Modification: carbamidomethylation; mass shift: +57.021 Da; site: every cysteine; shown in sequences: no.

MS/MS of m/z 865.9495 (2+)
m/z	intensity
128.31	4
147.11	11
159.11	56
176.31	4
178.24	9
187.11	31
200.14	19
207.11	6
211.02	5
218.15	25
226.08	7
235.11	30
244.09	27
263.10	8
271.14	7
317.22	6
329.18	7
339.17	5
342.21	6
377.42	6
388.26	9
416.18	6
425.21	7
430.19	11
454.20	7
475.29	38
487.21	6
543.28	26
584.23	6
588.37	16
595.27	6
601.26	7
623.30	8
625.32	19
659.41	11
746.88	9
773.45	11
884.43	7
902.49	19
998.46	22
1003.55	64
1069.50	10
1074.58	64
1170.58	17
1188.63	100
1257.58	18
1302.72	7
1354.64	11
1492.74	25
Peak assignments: 147.11 [y_1+ +K], 218.15 [y_2+ +A], 317.22 [y_3+ +V], 388.26 [y_4+ +A], 475.29 [y_5+ +S], 588.37 [y_6+ +I], 659.41 [y_7+ +A], 773.45 [y_8+ +N], 902.49 [y_9+ +E], 1003.55 [y_10+ +T], 1074.58 [y_11+ +A], 1188.63 [y_12+ +N], 187.11 [b_2+ +SV], 430.19 [b_4+ +EN], 543.28 [b_5+ +L], 200.14 [y_2-H2O+], 159.11 [a_2+], 226.08 [internal EN-H2O], 244.09 [internal EN], 329.18 [internal SAVA]
Interpretation: SVENLNATENAISAVAK
Probability correct: 0.99
PTMs: none | Chemical formula: C72H123N21O28 | Calculated monoisotopic mass: 1729.8846 Da | Error: -0.1 ppm | Share of listed intensity explained: 66% | Bonds covered: 14 of 16

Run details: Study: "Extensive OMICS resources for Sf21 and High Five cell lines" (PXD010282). Species listed for the study: Spodoptera frugiperda and Trichoplusia ni. The sample: strain: High Five; material: cells; extract: tryptic peptides, high pH reversed-phase prefractionated; method: MaxQuant Andromeda peak list, HCD FTMS. The proteins had been digested by trypsin. Multiply charged fragments may be listed at their singly charged m/z, since the data were charge-deconvoluted.